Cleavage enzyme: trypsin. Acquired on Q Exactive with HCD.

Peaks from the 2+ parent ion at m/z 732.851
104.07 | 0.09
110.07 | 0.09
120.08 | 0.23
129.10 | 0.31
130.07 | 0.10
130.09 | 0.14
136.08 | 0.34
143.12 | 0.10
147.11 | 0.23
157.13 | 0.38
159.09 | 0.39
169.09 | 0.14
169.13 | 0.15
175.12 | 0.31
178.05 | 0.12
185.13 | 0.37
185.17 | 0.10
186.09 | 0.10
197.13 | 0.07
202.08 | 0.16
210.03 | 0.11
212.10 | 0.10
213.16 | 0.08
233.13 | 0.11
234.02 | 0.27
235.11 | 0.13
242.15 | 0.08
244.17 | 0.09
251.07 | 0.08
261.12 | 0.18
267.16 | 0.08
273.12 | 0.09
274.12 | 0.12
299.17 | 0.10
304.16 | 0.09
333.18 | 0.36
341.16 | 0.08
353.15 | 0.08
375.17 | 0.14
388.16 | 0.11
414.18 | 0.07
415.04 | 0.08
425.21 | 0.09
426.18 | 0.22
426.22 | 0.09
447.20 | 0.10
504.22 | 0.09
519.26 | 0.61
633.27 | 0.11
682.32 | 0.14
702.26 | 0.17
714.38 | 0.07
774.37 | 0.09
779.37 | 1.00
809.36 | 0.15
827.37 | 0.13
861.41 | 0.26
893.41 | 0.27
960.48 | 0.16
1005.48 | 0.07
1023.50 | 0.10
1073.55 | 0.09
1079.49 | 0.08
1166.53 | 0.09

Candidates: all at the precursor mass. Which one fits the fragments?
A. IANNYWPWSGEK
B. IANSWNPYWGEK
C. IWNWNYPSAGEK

Final answer: B, IANSWNPYWGEK.

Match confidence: 0.99
Peak labels: 129.10 is y1-H2O | 130.09 is y1-NH3 | 136.08 is imm(Y) | 147.11 is y1 | 157.13 is a2 | 159.09 is imm(W) | 185.13 is b2 | 186.09 is int AN | 202.08 is int NS | 212.10 is int NP | 233.13 is int PY-CO | 261.12 is int PY | 273.12 is int ANS | 274.12 is int SW | 299.17 is b3 | 333.18 is y3 | 375.17 is int NPY | 388.16 is int NSW | 447.20 is int PYW | 504.22 is int PYWG | 519.26 is y4 | 633.27 is int PYWGE | 682.32 is y5 | 779.37 is y6 | 893.41 is y7 | 1079.49 is y8 | 1166.53 is y9